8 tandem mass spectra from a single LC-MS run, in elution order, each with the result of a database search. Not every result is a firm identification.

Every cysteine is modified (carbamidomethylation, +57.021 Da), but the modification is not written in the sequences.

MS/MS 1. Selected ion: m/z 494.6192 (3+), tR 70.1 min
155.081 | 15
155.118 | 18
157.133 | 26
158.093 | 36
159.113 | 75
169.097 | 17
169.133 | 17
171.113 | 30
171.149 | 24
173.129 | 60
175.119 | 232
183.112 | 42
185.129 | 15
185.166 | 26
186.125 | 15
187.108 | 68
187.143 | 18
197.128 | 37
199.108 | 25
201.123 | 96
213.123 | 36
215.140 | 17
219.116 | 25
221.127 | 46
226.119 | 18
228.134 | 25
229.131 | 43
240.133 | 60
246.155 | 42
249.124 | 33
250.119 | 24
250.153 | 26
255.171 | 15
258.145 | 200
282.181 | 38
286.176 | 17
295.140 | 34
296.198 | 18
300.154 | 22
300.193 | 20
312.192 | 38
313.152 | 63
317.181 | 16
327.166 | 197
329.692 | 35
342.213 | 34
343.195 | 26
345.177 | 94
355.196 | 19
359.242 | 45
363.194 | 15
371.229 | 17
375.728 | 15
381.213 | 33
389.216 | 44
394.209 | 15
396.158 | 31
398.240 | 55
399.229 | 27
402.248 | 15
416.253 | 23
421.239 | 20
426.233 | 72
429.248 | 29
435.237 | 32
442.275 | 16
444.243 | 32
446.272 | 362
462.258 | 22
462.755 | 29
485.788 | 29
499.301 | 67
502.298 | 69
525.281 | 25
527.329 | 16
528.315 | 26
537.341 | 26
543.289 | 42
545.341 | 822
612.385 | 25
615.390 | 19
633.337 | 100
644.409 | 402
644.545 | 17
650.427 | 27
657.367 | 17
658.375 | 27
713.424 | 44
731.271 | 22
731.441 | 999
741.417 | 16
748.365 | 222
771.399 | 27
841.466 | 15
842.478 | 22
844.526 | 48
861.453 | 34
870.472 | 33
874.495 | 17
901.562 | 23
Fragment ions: 175.119 (y1 +R), 402.248 (y4 +GLG), 499.301 (y5 +P), 250.153 (y5^2), 612.385 (y6 +L), 442.275 (y9^2 +TAV), 381.213 (y11^3 +EE), 185.129 (b2 +AL), 771.399 (b7), 870.472 (b8 +V), 158.093 (y1-NH3), 157.133 (a2), 842.478 (a8)
Rank 1: ALREETAVLPGLGR - fairly high, 90%
Monoisotopic mass: 1480.8362 Da | Mass error: -0.3 ppm | Share of listed intensity explained: 9% | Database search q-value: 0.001 | Protein: Glucanase (bcsZ, Q1LL46) | Precursor neutral mass: 1480.836 Da
Further peaks fit a co-eluting peptide: SGLSVVSLAR [z=2] - 246.155 (y2), 258.145 (b3), 345.177 (b4), 359.242 (y3), 446.272 (y4), 545.341 (y5), 644.409 (y6), 731.441 (y7), 844.526 (y8)

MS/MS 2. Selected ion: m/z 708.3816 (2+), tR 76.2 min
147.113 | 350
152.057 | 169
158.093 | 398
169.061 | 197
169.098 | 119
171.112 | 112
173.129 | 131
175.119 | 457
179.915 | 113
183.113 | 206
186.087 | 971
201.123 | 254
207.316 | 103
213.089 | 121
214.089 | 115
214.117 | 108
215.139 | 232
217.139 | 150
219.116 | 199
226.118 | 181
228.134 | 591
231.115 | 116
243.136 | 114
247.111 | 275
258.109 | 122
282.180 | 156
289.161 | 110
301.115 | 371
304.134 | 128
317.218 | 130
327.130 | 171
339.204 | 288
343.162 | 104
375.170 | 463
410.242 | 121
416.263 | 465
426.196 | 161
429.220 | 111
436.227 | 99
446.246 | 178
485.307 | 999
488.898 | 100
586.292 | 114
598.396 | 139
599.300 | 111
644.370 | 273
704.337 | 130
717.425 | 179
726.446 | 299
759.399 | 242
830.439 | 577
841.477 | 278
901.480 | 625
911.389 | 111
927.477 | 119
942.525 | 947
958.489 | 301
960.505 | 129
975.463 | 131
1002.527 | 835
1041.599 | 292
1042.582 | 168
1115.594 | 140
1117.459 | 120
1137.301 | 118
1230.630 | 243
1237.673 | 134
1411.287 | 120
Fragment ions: 147.113 (y1 +K), 317.218 (y3 +GI), 485.307 (y5 +PA), 598.396 (y6 +L), 726.446 (y8 +GA), 841.477 (y9 +D), 942.525 (y10 +T), 1041.599 (y11 +V), 228.134 (b3 +AGV), 375.170 (b4 +M[Oxidation]), 410.242 (b5-CH4SO), 226.118 (internal PAG), 282.180 (internal ALP), 304.134 (internal GVM[Oxidation]), 339.204 (internal GALP)
Rank 1: AGVM[Oxidation]VTDGALPAGIK - high, 99%
Monoisotopic mass: 1414.7490 Da | Mass error: -0.2 ppm | Share of listed intensity explained: 32% | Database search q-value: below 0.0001 | Protein: Glutamate synthase, 4Fe-4S protein, small subunit (gltD, Q1LI92) | Precursor neutral mass: 1414.749 Da

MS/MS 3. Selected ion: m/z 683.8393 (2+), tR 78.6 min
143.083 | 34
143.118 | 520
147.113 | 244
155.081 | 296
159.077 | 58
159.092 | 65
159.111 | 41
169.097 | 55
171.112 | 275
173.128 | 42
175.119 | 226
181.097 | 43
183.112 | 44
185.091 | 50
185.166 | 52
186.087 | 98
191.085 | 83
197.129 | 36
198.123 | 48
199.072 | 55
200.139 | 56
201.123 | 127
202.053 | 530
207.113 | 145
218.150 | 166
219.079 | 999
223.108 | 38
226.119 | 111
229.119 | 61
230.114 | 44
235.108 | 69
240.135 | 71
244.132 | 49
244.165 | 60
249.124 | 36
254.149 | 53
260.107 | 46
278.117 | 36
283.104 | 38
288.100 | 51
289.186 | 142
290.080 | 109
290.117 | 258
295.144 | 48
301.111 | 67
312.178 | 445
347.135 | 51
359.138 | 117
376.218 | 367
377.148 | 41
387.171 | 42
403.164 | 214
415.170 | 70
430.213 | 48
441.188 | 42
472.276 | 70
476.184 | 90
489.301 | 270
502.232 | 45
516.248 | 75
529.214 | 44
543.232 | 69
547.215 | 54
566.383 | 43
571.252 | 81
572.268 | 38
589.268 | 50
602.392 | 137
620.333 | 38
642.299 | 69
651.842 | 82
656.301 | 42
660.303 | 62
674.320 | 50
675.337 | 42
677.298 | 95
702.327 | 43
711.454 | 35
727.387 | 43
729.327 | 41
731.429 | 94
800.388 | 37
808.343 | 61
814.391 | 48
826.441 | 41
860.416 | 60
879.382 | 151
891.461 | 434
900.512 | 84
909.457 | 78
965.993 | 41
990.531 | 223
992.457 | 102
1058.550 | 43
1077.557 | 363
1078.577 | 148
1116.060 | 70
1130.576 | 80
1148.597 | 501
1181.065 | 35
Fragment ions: 147.113 (y1 +K), 218.150 (y2 +A), 289.186 (y3 +A), 376.218 (y4 +S), 489.301 (y5 +L), 602.392 (y6 +I), 731.429 (y7 +E), 891.461 (y8 +C), 990.531 (y9 +V), 1077.557 (y10 +S), 1148.597 (y11 +A), 219.079 (b2 +AM[Oxidation]), 290.117 (b3 +A), 377.148 (b4 +S), 200.139 (y2-H2O), 201.123 (y2-NH3), 472.276 (y5-NH3), 1130.576 (y11-H2O), 155.081 (b2-CH4SO), 226.119 (b3-CH4SO), 359.138 (b4-H2O), 191.085 (a2), 651.842 (precursor-CH4SO^2), 143.083 (internal AA), 159.077 (internal AS), 230.114 (internal SAA), 260.107 (internal VC), 290.080 (internal CE), 347.135 (internal SVC), 403.164 (internal CEI), 476.184 (internal SVCE), 502.232 (internal VCEI), 516.248 (internal CEIL)
Rank 1: AM[Oxidation]ASVCEILSAAK - high, 99%
Monoisotopic mass: 1365.6632 Da | Mass error: +0.6 ppm | Share of listed intensity explained: 52% | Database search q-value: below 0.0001 | Protein: Universal stress protein, UspA family (uspA1, Q1LR82) | Precursor neutral mass: 1365.664 Da

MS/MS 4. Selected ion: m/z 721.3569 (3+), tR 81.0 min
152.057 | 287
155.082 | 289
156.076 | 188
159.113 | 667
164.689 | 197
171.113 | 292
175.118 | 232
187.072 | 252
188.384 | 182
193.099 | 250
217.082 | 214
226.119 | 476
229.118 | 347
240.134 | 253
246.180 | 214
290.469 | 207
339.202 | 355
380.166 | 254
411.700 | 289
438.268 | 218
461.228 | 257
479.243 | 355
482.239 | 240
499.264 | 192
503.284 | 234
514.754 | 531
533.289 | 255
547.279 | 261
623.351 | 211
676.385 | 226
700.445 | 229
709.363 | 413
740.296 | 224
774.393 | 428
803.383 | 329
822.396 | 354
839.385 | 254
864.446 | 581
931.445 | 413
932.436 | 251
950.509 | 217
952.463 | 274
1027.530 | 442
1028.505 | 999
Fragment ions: 547.279 (y5), 803.383 (y9), 931.445 (y11 +GA), 1028.505 (y12 +P), 514.754 (y12^2), 822.396 (b9), 226.119 (internal APG), 240.134 (internal AAP)
Rank 1: FGVSAAAM[Oxidation]AVAAAPGAGGAAAAEEK - low, 60%
Precursor neutral mass: 2161.049 Da

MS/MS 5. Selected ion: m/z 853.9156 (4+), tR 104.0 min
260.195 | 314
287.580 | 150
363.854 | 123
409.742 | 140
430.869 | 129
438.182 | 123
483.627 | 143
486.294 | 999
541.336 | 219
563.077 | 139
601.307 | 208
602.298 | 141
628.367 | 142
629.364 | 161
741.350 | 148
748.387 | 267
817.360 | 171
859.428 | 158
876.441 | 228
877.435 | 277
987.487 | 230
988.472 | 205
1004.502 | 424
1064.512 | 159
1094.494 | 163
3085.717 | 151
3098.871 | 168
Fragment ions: 260.195 (y2 +LK), 486.294 (y4 +PE), 601.307 (y5 +D), 748.387 (y6 +F), 876.441 (y7 +Q), 1004.502 (y8 +Q), 541.336 (b5), 628.367 (b6 +S), 859.428 (y7-NH3), 987.487 (y8-NH3)
Rank 1: VKEAISPDGM[Oxidation]M[Oxidation]PTDGPHTALNTLQQFDPELK - fairly high, 90%
Monoisotopic mass: 3411.6327 Da | Mass error: +0.2 ppm | Share of listed intensity explained: 54% | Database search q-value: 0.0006 | Protein: ABC-type transporter, periplasmic component (Rmet_2122, Q1LLH5) | Precursor neutral mass: 3411.633 Da

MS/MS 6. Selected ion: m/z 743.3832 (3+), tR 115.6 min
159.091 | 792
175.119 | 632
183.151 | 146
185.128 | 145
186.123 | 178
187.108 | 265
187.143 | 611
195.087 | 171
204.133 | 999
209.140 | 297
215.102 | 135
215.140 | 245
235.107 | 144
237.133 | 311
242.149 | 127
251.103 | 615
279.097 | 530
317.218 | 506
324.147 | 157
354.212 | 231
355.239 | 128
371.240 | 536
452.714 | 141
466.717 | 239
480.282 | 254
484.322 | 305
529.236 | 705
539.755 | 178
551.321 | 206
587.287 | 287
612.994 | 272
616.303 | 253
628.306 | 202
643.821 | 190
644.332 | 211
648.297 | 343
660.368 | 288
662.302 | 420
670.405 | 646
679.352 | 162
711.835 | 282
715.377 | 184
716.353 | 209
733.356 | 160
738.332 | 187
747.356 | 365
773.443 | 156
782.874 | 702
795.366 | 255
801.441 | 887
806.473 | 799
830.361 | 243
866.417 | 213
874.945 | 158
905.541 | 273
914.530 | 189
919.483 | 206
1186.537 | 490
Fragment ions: 204.133 (y2 +GK), 317.218 (y3 +L), 480.282 (y4 +Y), 551.321 (y5 +A), 806.473 (y8 +AAL), 905.541 (y9 +V), 612.994 (y18^3), 279.097 (b2 +DY), 529.236 (b4 +IH), 628.306 (b5 +V), 830.361 (b7 +SD), 1186.537 (b11), 662.302 (b12^2 +H), 711.835 (b13^2 +V), 747.356 (b14^2 +A), 782.874 (b15^2 +A), 874.945 (b17^2 +LA), 186.123 (y2-H2O), 187.108 (y2-NH3), 251.103 (a2), 185.128 (internal LA), 195.087 (internal GH), 209.140 (internal HV-CO), 235.107 (internal AY), 237.133 (internal HV), 242.149 (internal VAA)
Rank 1: DYIHVSDLADGHVAALAYLGK - high, 99%
Monoisotopic mass: 2227.1273 Da | Mass error: +0.2 ppm | Share of listed intensity explained: 50% | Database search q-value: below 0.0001 | Protein: UDP-glucose 4-epimerase (Rmet_3676, Q1LH28) | Precursor neutral mass: 2227.128 Da

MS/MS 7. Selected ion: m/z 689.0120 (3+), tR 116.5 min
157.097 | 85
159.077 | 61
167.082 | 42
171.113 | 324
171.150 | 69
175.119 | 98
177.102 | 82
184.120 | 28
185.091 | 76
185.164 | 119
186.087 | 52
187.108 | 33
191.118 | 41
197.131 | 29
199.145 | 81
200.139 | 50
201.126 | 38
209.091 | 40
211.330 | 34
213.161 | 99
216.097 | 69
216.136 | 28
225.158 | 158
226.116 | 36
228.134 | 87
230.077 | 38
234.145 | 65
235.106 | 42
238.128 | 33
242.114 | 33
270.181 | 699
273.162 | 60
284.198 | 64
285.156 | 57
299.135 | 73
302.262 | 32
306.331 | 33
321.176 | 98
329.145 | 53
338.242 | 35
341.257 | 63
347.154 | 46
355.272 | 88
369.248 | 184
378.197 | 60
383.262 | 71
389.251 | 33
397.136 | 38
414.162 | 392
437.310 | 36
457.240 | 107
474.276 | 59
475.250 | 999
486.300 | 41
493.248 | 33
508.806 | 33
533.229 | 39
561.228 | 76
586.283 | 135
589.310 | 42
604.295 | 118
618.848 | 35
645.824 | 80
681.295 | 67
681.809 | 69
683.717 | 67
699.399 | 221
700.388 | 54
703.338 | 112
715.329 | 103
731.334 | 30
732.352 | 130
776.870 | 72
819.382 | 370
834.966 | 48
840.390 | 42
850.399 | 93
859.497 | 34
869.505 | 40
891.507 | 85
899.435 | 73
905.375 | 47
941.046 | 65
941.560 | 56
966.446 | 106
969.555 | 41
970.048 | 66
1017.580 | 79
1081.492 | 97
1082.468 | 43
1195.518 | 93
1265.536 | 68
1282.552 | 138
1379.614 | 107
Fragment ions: 234.145 (y2 +SK), 321.176 (y3 +S), 378.197 (y4 +G), 475.250 (y5 +P), 238.128 (y5^2), 604.295 (y6 +E), 732.352 (y7 +Q), 819.382 (y8 +S), 966.446 (y9 +F), 1195.518 (y11 +ND), 1282.552 (y12 +S), 1379.614 (y13 +P), 171.113 (b2 +GL), 270.181 (b3 +V), 369.248 (b4 +V), 216.136 (y2-H2O), 457.240 (y5-H2O), 586.283 (y6-H2O), 715.329 (y7-NH3), 1265.536 (y12-NH3), 681.295 (y13-H2O^2), 341.257 (a4), 157.097 (internal PS-CO), 167.082 (internal PS-H2O), 171.150 (internal VV-CO), 185.091 (internal PS), 185.164 (internal LV-CO), 199.145 (internal VV), 213.161 (internal LV), 216.097 (internal SQ), 230.077 (internal ND), 235.106 (internal FS), 242.114 (internal PGS), 299.135 (internal PSN), 329.145 (internal PGSS), 414.162 (internal PSND), 561.228 (internal PSNDF)
Rank 1: GLVVLGFPSNDFSQEPGSSK - high, 99%
Monoisotopic mass: 2064.0164 Da | Mass error: -1.1 ppm | Share of listed intensity explained: 62% | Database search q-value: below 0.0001 | Protein: Glutathione peroxidase (Rmet_0018, Q1LSH2) | Precursor neutral mass: 2064.014 Da

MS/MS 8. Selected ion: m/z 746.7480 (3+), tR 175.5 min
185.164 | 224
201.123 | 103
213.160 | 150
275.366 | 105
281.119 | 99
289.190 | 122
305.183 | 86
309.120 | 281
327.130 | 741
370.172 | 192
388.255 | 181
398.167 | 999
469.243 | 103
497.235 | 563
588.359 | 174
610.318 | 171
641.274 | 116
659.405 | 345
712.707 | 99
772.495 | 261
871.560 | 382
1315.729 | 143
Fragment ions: 289.190 (y3 +AAK), 388.255 (y4 +V), 659.405 (y7 +ATV), 772.495 (y8 +L), 871.560 (y9 +V), 327.130 (b4), 398.167 (b5 +A), 497.235 (b6 +V), 610.318 (b7 +I), 201.123 (y2-NH3), 309.120 (b4-H2O), 370.172 (a5), 469.243 (a6), 185.164 (internal VI-CO), 213.160 (internal VI)
Rank 1: [Gln->pyro-Glu]-QASGAVIVDVEDTVVLATVVAAK - fairly high, 90%
Monoisotopic mass: 2237.2155 Da | Mass error: +3.0 ppm | Share of listed intensity explained: 85% | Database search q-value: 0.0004 | Protein: Polyribonucleotide nucleotidyltransferase (pnp, Q1LPW7) | Precursor neutral mass: 2237.222 Da

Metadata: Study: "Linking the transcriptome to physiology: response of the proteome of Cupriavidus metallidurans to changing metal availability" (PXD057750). Species of origin: Cupriavidus metallidurans CH34. Experimental condition: medium: Tris-buffered mineral salt medium with sodium gluconate. Protein cleavage by trypsin. Data were collected with HCD fragmentation on Orbitrap Exploris 480.